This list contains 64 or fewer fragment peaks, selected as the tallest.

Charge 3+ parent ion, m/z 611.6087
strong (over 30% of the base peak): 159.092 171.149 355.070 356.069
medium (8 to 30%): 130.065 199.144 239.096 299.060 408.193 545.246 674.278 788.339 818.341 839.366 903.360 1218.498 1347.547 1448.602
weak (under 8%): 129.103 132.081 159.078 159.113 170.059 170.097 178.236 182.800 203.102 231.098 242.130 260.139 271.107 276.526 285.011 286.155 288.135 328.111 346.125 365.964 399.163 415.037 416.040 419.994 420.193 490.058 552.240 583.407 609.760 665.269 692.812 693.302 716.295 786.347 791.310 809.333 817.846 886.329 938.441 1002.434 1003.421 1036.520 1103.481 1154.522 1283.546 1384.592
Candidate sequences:
  VVWTEDTVDNEHM(ox)NK: 0.99
Mods: oxidation on M13 | Molecular formula: C77H117N21O29S | Precursor error: -0.2 ppm | Intensity explained: 52% | Backbone bonds with an ion: 10 of 14 | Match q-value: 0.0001 | Stretches of unproven order: N10-E11, M13-K15
Ions assigned:
129.10  y1-H2O
159.09  imm(W)
171.15  a2
199.14  b2
203.10  internal TE-CO
231.10  internal TE
260.14  internal WT-CO
286.16  internal VW
288.14  internal WT
346.13  internal TED
408.19  y3
545.25  y4
552.24  y9(2+)
609.76  y10(2+)
665.27  y11-H2O(2+)
674.28  y11(2+)
716.30  y12-NH3(2+)
788.34  y6
809.33  y13-NH3(2+)
817.85  y13(2+)
818.34  y13(2+) isotope
839.37  y7-CH4SO
886.33  y7-NH3
903.36  y7
1002.43  y8
1103.48  y9
1218.50  y10
1283.55  y11-CH4SO
1347.55  y11
1384.59  y12-CH4SO
1448.60  y12

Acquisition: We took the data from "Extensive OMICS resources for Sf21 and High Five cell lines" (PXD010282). Organisms in this study: Spodoptera frugiperda and Trichoplusia ni. Experimental condition: strain: High Five; material: cells; extract: tryptic peptides, high pH reversed-phase prefractionated; method: MaxQuant Andromeda peak list, HCD FTMS. Digestion: trypsin. Processing: isotope clusters collapsed and converted to charge 1; other peaks left as measured.